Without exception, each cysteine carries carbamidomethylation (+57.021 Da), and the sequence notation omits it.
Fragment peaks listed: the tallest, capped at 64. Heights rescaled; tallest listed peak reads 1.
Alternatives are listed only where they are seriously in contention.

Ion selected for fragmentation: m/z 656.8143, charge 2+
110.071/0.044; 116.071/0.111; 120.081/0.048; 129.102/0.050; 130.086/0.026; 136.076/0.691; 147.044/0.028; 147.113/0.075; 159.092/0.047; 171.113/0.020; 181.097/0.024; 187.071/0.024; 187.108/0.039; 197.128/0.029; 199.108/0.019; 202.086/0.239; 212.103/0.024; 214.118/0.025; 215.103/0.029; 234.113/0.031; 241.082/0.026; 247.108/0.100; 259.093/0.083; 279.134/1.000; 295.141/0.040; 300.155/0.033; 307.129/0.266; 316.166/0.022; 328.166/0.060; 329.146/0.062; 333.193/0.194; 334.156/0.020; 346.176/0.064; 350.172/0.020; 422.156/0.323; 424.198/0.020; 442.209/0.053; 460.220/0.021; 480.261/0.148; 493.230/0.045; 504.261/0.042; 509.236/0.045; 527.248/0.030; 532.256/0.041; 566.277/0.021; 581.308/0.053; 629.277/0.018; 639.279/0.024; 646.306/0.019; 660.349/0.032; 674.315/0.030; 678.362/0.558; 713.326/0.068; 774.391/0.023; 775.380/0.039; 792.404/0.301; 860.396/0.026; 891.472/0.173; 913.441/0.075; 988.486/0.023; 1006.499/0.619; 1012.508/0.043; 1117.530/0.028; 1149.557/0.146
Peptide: YE[Methyl]DVNPTFWK (very likely, 90%)
Mods: methylation on E2 | Intensity explained: 81% | Bonds covered: 9 of 9 | Precursor neutral mass: 1311.614 Da | Order taken from the database: none
Peak assignments: 147.113 -> y1 | 333.193 -> y2 | 480.261 -> y3 | 581.308 -> y4 | 678.362 -> y5 | 792.404 -> y6 | 891.472 -> y7 | 1006.499 -> y8 | 1149.557 -> y9 | 307.129 -> b2 | 422.156 -> b3 | 129.102 -> y1-H2O | 130.086 -> y1-NH3 | 316.166 -> y2-NH3 | 660.349 -> y5-H2O | 774.391 -> y6-H2O | 775.380 -> y6-NH3 | 988.486 -> y8-H2O | 566.277 -> y9-H2O++ | 279.134 -> a2 | 171.113 -> int PT-CO | 181.097 -> int PT-H2O | 187.108 -> int DV-CO | 199.108 -> int PT | 212.103 -> int NP | 214.118 -> int VN | 215.103 -> int DV | 241.082 -> int E[Methyl]D-H2O | 259.093 -> int E[Methyl]D | 328.166 -> int PTF-H2O | 329.146 -> int DVN | 334.156 -> int FW | 346.176 -> int PTF | 460.220 -> int NPTF | 532.256 -> int PTFW | 120.081 -> immonium F | 136.076 -> immonium Y | 159.092 -> immonium W

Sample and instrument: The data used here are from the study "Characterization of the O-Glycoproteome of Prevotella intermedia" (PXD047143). Source organism: Prevotella intermedia ATCC 25611 = DSM 20706. Sample details: strain: ATCC 25611. The digestion used trypsin. The spectra were recorded on Orbitrap Fusion Lumos.